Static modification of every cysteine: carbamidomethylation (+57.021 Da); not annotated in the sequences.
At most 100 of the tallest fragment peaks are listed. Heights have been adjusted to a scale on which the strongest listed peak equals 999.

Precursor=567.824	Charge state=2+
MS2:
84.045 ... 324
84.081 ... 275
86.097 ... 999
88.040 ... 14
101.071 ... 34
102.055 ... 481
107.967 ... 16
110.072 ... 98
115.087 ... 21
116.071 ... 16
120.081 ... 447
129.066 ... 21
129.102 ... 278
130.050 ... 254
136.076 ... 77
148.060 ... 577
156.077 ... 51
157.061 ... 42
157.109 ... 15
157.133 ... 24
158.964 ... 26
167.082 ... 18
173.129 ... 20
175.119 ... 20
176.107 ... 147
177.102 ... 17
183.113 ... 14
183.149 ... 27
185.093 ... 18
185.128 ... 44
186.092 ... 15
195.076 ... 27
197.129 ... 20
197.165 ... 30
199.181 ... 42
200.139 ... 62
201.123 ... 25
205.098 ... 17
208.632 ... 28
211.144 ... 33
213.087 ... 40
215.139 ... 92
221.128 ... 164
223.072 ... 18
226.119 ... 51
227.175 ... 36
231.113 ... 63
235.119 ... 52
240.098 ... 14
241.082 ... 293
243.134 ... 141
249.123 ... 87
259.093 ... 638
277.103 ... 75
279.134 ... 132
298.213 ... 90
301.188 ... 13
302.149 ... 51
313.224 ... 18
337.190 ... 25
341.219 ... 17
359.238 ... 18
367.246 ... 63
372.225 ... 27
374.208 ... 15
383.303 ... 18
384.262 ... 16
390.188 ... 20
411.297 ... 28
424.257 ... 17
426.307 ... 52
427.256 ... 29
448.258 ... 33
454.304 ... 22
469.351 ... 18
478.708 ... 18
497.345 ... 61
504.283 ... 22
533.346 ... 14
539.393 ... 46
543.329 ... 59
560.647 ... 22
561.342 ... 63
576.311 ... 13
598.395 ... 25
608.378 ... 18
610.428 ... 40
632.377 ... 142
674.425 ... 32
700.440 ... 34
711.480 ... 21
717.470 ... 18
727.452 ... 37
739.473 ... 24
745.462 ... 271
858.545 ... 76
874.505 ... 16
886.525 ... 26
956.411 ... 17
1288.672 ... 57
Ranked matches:
1. FTAKIALLEE [near certain, 99%]
Modifications: none
Formula: C53H87N11O16
Calculated monoisotopic mass: 1133.6332 Da
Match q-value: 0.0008
Protein match: Radixin (RDX, P35241)
Organism: Homo sapiens
Neutral mass: 1133.633 Da
Peak identities:
| m/z | ion |
|---|---|
| 84.045 | E-H2O immonium |
| 84.081 | K-NH3 immonium |
| 86.097 | L/I immonium |
| 102.055 | E immonium |
| 120.081 | F immonium |
| 130.050 | y1-H2O |
| 148.060 | y1 |
| 157.133 | int(IA-CO) |
| 185.128 | int(IA) |
| 199.181 | int(LL-CO) |
| 200.139 | int(AK) |
| 215.139 | int(LE-CO) |
| 221.128 | a2 |
| 227.175 | int(LL) |
| 231.113 | b2-H2O |
| 243.134 | int(LE) |
| 249.123 | b2 |
| 259.093 | y2-H2O |
| 277.103 | y2 |
| 298.213 | int(IAL) |
| 301.188 | int(TAK) |
| 302.149 | b3-H2O |
| 313.224 | int(AKI) |
| 384.262 | int(AKIA) |
| 390.188 | y3 |
| 411.297 | int(IALL) |
| 426.307 | int(KIAL) |
| 427.256 | int(ALLE) |
| 448.258 | b4 |
| 533.346 | a5 |
| 543.329 | b5-H2O |
| 561.342 | b5 |
| 632.377 | b6 |
| 717.470 | a7 |
| 727.452 | b7-H2O |
| 745.462 | b7 |
| 858.545 | b8 |
| 886.525 | y8 |

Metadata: Species sampled: Homo sapiens. Experimental condition: strain: HEK 293T cells (expression host); material: purified recombinant Sgk3 protein; extract: GluC digest. Proteins were subjected to digestion with Glu-C. Mass spectrometer: Q Exactive. These are deconvoluted peaks, so an ion of higher charge, the precursor included, can appear at its 1+ m/z.